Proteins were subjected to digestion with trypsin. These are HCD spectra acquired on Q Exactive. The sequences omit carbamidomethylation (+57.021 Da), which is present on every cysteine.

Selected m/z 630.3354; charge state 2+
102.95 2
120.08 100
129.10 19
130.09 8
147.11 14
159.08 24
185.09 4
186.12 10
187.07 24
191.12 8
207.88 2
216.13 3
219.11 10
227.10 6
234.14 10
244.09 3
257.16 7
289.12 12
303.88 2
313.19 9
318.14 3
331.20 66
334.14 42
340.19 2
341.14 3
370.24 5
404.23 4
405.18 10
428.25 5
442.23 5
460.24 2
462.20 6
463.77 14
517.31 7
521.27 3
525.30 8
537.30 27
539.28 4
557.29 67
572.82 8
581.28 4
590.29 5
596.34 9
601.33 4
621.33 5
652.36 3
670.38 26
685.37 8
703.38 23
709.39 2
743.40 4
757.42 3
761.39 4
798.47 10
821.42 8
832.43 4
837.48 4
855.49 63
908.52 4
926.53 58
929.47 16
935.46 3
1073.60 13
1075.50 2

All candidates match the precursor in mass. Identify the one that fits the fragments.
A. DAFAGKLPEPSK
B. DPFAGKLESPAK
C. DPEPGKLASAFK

A. Matches (b and y ions) = 21 for A, 3 for B and 3 for C.

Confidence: firm, 99%
Peak identities: 147.11 y1; 234.14 y2; 331.20 y3; 460.24 y4; 557.29 y5; 670.38 y6; 798.47 y7; 855.49 y8; 428.25 y8 2+; 926.53 y9; 463.77 y9 2+; 1073.60 y10; 537.30 y10 2+; 572.82 y11 2+; 187.07 b2; 334.14 b3; 405.18 b4; 462.20 b5; 590.29 b6; 703.38 b7; 929.47 b9; 129.10 y1-H2O; 130.09 y1-NH3; 216.13 y2-H2O; 313.19 y3-H2O; 442.23 y4-H2O; 539.28 y5-H2O; 652.36 y6-H2O; 837.48 y8-H2O; 908.52 y9-H2O; 685.37 b7-H2O; 159.08 a2; 621.33 p-H2O 2+; 185.09 internal PS; 186.12 internal GK; 191.12 internal AF-CO; 219.11 internal AF; 227.10 internal PE; 257.16 internal AGK; 340.19 internal LPE; 370.24 internal AGKL; 404.23 internal FAGK; 120.08 imm(F)